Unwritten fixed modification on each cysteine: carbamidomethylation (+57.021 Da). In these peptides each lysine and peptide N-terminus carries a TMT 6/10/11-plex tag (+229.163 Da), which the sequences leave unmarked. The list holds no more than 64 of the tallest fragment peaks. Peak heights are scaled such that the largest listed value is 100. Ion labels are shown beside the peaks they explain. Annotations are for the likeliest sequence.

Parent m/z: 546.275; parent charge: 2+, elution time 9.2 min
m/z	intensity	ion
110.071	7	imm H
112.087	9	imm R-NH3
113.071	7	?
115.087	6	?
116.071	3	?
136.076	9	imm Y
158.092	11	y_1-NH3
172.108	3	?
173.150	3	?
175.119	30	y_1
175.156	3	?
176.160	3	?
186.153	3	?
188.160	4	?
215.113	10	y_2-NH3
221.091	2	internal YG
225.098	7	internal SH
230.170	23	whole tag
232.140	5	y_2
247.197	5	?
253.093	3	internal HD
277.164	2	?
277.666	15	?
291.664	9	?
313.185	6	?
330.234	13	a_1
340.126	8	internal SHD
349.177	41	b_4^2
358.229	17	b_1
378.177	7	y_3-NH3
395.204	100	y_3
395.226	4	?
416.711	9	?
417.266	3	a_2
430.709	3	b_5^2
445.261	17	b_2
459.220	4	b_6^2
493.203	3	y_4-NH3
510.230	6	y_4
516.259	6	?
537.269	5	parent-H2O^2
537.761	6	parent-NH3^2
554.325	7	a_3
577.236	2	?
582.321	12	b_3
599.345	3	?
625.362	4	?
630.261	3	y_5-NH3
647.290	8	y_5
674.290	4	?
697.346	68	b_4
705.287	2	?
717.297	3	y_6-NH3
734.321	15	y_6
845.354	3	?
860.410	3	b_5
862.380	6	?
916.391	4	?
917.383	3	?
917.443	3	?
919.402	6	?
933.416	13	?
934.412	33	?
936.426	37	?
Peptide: QSHDYGR (prob. 99%)
Modified residues: only the fixed ones; Calculated monoisotopic mass: 1090.5359 Da; Matched intensity: 69%; Bond coverage: 6 of 6; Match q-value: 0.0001; Source protein: Aldehyde dehydrogenase, dimeric NADP-preferring (Aldh3a1, P47739); Location: 278-284; Organism: Mus musculus; Measured neutral mass: 1090.535 Da

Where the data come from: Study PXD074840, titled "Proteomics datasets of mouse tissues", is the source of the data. Organism: Mus musculus. The sample: strain: C57BL/6N; sex: male and female mixed in TMT set. For digestion, trypsin was used. Instrument = Orbitrap Exploris 240; fragmentation = HCD.